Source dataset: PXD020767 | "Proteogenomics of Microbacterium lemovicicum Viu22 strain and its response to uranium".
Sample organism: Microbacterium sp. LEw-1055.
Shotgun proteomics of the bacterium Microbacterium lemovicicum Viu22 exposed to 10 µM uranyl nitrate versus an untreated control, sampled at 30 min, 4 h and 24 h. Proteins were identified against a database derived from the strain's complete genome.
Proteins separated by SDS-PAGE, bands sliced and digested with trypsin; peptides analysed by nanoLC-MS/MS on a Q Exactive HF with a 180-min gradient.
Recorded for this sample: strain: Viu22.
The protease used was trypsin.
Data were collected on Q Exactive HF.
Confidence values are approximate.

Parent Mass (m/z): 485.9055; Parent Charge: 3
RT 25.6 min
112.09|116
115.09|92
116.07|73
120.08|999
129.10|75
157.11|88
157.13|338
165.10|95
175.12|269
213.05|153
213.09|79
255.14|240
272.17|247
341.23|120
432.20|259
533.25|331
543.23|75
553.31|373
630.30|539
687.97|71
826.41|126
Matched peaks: 175.12 (y1), 272.17 (y2), 432.20 (y3), 533.25 (y4), 630.30 (y5), 341.23 (b3), 553.31 (b5), 826.41 (b8), 157.11 (y1-H2O), 255.14 (y2-NH3), 157.13 (a2), 213.09 (int. PD), 112.09 (imm(R-NH3))
Proposed sequence: ALRPDASDPTC[Carbamidomethyl]PR, 99%
Mods: carbamidomethylation on C11 | Bonds covered: 7 of 12 | Observed mass: 1454.695 Da